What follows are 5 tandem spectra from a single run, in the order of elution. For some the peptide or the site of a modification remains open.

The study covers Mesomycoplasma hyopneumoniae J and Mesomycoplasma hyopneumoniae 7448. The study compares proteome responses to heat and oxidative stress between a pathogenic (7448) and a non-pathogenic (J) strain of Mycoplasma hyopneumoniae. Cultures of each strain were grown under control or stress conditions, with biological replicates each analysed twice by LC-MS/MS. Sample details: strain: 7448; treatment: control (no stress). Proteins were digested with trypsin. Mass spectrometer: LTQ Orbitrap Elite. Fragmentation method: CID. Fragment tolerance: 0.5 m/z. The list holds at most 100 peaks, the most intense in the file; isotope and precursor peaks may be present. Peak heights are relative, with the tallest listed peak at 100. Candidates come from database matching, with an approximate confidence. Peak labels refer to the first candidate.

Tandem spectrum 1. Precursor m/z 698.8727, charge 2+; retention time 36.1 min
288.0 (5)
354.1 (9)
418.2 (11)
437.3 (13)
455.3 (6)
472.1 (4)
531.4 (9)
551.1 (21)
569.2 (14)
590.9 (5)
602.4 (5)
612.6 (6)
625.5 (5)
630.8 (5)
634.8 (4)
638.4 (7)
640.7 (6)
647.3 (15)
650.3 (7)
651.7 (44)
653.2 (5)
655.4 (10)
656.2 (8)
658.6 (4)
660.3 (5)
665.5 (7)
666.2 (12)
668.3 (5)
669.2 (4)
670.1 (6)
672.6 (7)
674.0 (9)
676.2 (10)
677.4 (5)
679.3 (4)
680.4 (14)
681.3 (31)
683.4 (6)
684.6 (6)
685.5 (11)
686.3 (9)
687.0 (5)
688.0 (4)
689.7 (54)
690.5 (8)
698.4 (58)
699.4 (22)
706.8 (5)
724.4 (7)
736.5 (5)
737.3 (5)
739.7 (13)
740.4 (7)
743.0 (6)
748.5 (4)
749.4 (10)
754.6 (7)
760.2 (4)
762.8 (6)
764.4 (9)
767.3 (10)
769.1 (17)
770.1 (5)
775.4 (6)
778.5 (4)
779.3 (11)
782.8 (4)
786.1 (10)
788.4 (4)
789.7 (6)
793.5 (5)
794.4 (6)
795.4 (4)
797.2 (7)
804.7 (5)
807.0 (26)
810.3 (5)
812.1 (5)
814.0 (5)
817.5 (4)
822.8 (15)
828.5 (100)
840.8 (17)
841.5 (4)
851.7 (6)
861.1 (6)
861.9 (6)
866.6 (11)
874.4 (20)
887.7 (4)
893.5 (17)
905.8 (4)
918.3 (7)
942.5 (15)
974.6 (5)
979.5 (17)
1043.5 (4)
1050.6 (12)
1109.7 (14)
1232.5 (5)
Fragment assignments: [(418.2, "y4+"), (531.4, "y5+"), (602.4, "y6+"), (828.5, "y8+"), (942.5, "y9+"), (1043.5, "y10+"), (354.1, "b3+"), (455.3, "b4+"), (569.2, "b5+"), (666.2, "b6+"), (979.5, "b9+"), (1050.6, "b10+"), (437.3, "b4-H2O+"), (551.1, "b5-H2O+"), (1232.5, "b12-H2O+"), (767.3, "a7+"), (689.7, "parent-H2O++")]
Best hit: [Gln->pyro-Glu]-QLETNPEAIASIK (0.99)
Calculated monoisotopic mass: 1395.7246 Da; Order not fixed by the main ion series: Q1-E3, S11-K13

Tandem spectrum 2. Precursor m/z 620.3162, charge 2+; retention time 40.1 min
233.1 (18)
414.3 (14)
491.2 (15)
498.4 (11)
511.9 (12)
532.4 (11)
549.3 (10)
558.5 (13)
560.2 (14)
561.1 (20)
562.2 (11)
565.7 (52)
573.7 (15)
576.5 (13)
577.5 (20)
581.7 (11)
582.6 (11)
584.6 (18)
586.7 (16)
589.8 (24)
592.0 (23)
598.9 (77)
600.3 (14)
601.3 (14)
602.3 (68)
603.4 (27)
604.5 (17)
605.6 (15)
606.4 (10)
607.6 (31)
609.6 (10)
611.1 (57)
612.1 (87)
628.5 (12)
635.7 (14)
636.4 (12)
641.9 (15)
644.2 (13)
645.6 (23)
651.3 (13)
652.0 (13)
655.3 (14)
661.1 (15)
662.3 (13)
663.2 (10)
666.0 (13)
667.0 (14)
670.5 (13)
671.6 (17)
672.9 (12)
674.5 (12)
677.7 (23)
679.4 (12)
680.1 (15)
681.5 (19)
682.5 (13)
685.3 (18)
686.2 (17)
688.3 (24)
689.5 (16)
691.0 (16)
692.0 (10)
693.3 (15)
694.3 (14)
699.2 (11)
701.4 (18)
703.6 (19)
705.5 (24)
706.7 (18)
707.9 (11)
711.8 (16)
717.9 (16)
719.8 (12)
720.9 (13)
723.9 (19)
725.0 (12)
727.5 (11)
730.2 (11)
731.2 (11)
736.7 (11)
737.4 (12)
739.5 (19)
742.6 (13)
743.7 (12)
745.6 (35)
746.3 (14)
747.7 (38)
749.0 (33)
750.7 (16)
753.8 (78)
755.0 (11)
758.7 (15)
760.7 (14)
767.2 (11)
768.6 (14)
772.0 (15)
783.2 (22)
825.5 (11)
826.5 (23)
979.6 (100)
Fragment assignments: [(979.6, "y8+"), (491.2, "b4+"), (701.4, "b6-H2O+"), (611.1, "parent-H2O++")]
Best hit: FIDDIDFLNK (0.75)

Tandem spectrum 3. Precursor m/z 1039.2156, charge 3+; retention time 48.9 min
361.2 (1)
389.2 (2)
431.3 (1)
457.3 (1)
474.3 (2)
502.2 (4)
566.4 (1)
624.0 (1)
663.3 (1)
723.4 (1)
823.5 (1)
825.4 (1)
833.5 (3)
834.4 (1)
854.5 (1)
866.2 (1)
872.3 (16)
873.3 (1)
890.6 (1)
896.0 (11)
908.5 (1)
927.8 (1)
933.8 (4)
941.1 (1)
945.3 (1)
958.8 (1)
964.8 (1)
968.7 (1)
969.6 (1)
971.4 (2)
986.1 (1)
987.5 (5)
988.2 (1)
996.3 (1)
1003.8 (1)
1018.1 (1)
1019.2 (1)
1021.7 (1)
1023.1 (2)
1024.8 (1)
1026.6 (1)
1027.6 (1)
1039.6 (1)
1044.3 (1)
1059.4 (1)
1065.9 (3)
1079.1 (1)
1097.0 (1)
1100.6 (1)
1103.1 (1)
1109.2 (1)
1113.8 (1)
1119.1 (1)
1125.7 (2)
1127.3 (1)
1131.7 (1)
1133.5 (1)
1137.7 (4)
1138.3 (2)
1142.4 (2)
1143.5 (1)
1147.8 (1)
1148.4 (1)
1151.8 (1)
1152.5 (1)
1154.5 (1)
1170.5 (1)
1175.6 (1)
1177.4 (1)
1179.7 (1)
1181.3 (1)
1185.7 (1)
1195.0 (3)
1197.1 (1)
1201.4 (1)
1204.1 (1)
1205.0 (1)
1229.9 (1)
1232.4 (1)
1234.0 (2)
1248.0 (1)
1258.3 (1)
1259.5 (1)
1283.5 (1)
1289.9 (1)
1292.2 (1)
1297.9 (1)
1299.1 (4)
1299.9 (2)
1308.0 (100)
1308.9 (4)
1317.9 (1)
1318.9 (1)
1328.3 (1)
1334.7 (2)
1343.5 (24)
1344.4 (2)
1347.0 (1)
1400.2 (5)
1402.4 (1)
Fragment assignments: [(833.5, "y7+"), (987.5, "y19++"), (1065.9, "y21++"), (1137.7, "y23++"), (1195.0, "y24++"), (1308.0, "y26++"), (872.3, "y26+++"), (1343.5, "y27++"), (896.0, "y27+++"), (1400.2, "y28++"), (933.8, "y28+++"), (971.4, "y29+++"), (502.2, "b5+"), (834.4, "y7+ iso1")]
Best hit: GFIIAPENGSGVGTAVNTIADKGIPIVAYDR (0.90)
Calculated monoisotopic mass: 3114.6350 Da; Order not fixed by the main ion series: G1-F2, P6-E7, G9-S10, G11-V12, G13-I24, P25-R31

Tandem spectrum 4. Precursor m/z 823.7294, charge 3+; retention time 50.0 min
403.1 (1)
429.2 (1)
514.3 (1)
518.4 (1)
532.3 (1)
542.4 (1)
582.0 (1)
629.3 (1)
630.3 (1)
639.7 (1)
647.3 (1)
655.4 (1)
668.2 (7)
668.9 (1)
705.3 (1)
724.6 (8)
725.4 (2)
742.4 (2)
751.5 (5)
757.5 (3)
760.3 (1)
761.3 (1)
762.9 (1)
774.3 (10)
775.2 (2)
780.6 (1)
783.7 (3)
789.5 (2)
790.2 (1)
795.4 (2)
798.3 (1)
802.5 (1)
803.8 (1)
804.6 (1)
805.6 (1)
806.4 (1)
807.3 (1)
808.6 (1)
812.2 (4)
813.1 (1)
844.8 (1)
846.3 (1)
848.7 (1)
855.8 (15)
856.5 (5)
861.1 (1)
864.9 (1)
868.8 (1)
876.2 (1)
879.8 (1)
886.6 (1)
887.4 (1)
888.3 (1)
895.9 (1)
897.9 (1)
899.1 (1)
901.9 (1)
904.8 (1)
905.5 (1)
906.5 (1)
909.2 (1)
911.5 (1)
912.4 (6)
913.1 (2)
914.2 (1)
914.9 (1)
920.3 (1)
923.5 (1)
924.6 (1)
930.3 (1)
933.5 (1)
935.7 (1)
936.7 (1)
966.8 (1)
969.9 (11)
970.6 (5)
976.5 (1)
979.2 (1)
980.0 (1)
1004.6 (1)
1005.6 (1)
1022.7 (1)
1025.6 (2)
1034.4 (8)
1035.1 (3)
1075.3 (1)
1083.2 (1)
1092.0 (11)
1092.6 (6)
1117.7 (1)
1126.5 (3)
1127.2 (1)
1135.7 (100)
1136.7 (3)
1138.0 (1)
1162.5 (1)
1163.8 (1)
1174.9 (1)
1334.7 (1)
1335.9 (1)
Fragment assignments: [(668.2, "y13++"), (774.3, "y15++"), (855.8, "y16++"), (912.4, "y17++"), (969.9, "y18++"), (1034.4, "y19++"), (1092.0, "y20++"), (724.6, "y14++ or b14-H2O++")]
Best hit: SLSDEDLYVIGDSAAMFHNVTGK (0.90)
Calculated monoisotopic mass: 2468.1530 Da; Order not fixed by the main ion series: S1-S3, V9-I10, G11-K23

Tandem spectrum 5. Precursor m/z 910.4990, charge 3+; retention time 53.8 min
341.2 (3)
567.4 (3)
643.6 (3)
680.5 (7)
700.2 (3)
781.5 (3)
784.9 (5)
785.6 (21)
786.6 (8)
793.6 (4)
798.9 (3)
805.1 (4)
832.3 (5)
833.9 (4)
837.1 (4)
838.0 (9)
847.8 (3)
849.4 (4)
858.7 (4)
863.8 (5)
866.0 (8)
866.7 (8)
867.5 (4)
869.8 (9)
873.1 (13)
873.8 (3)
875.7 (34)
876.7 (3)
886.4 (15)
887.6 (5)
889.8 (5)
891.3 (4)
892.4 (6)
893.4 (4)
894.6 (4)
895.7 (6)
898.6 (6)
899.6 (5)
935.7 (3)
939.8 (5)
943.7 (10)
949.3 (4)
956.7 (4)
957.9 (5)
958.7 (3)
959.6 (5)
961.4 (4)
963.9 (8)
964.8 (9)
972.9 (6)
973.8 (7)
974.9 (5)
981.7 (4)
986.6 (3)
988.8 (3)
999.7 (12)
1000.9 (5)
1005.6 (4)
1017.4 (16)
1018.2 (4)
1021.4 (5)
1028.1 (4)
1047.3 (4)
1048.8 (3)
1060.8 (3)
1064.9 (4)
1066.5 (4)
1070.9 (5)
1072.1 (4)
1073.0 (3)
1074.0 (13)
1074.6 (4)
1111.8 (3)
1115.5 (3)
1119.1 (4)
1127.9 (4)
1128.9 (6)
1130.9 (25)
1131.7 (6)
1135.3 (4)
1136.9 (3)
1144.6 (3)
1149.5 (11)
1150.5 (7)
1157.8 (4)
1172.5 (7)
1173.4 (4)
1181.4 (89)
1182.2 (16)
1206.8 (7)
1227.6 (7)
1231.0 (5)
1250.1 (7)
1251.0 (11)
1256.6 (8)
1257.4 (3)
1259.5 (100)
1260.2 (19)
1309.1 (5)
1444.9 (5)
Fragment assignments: [(785.6, "y7+"), (999.7, "y9+"), (1157.8, "y11+"), (943.7, "y17++"), (1017.4, "y18++"), (1074.0, "y19++"), (1130.9, "y20++"), (1181.4, "y21++"), (1259.5, "y23++"), (873.1, "y24+++"), (959.6, "b9+"), (1444.9, "b13+"), (838.0, "b23+++"), (875.7, "b24+++"), (981.7, "y9-H2O+"), (886.4, "y8+ or y16++"), (786.6, "y7+ iso1"), (1000.9, "y9+ iso1")]
Best hit: IVGVTNLM[Oxidation]DENEIKSALTPVLKELS (0.99)
Calculated monoisotopic mass: 2728.4568 Da; Order not fixed by the main ion series: G3-V4, E10-I13, S15-A16, L17-T18, P19-E23